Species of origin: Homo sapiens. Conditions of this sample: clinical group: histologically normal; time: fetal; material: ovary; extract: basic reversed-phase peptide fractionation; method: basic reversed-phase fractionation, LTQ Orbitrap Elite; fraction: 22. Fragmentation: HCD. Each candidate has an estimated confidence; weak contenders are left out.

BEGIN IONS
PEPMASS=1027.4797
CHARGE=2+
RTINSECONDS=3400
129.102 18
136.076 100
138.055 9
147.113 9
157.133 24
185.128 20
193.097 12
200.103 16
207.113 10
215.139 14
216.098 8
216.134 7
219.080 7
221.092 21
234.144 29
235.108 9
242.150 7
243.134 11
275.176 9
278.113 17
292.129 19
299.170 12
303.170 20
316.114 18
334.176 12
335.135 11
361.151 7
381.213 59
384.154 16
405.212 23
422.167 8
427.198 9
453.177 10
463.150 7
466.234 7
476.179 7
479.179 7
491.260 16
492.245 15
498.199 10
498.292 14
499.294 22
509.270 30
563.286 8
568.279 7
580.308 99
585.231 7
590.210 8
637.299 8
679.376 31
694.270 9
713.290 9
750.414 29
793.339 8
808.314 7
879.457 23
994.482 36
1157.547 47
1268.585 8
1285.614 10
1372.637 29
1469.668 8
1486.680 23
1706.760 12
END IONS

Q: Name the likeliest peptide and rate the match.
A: LAYGYNSQYDEAVAQFSK - 99%

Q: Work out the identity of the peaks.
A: 129.10 y1-H2O, 136.08 imm. Y, 147.11 y1, 157.13 a2, 185.13 b2, 193.10 internal YG-CO, 200.10 internal AQ, 207.11 internal AY-CO, 216.10 internal SQ, 216.13 y2-H2O, 221.09 internal YG, 234.14 y2, 235.11 internal AY, 242.15 internal AVA, 278.11 internal YN, 292.13 internal QY, 299.17 internal VAQ, 316.11 internal DEA, 335.14 internal GYN, 381.21 y3, 384.15 internal YGY, 405.21 b4, 422.17 internal GYNS, 479.18 internal YDEA, 491.26 y4-H2O, 492.25 y4-NH3, 498.20 internal YGYN, 509.27 y4, 563.29 y5-NH3, 568.28 b5, 580.31 y5, 679.38 y6, 750.41 y7, 879.46 y8, 994.48 y9, 1157.55 y10, 1268.59 y11-NH3, 1285.61 y11, 1372.64 y12, 1486.68 y13, 1706.76 y15

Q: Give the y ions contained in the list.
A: y1, y2, y3, y4, y5, y6, y7, y8, y9, y10, y11, y12, y13 and y15.

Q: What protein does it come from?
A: Nuclear autoantigenic sperm protein (NASP, P49321), residues 592 to 609.

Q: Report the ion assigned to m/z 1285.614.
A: It is y11 at m/z 1285.614: the last 11 residues (QYDEAVAQFSK), charge 1+.